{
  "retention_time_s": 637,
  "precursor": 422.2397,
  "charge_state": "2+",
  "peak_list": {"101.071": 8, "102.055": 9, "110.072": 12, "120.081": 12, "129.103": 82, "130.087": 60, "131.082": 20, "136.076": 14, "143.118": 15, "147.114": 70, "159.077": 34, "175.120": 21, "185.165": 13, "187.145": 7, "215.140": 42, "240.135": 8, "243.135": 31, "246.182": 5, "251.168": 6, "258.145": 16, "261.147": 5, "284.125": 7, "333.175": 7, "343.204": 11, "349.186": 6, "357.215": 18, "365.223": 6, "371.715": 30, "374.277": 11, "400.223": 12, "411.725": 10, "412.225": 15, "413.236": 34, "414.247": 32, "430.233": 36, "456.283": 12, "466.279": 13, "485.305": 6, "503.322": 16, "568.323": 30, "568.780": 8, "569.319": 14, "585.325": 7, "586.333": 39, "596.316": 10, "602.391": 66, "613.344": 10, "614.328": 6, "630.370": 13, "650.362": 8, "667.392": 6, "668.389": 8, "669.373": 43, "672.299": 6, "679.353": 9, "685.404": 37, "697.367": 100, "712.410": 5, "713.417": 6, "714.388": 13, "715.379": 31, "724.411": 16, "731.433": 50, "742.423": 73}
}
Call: TGVRPGEK, 99%
Modifications: none
Monoisotopic mass: 842.4610 Da
Matched intensity: 60%
Bond coverage: 7 of 7
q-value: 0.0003
Peptide ends: one end was not made by the enzyme
Peak assignments: 102.06 imm. E, 129.10 y1-H2O, 130.09 y1-NH3, 131.08 a2, 147.11 y1, 159.08 b2, 240.14 b3-H2O, 258.15 b3, 284.13 int. PGE, 333.18 y3, 343.20 y6++, 349.19 b7++, 371.72 y7++, 412.23 y4-H2O, 413.24 precursor-H2O++, 414.25 b4, 430.23 y4, 568.32 b6, 586.33 y5, 667.39 y6-H2O, 669.37 a7, 679.35 b7-H2O, 685.40 y6, 697.37 b7, 724.41 y7-H2O, 742.42 y7

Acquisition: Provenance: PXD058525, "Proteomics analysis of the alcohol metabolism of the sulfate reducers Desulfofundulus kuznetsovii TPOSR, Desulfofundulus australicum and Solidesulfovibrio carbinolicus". Proteins were cut into peptides with trypsin. Instrument: Orbitrap Exploris 480 (fragmentation by HCD).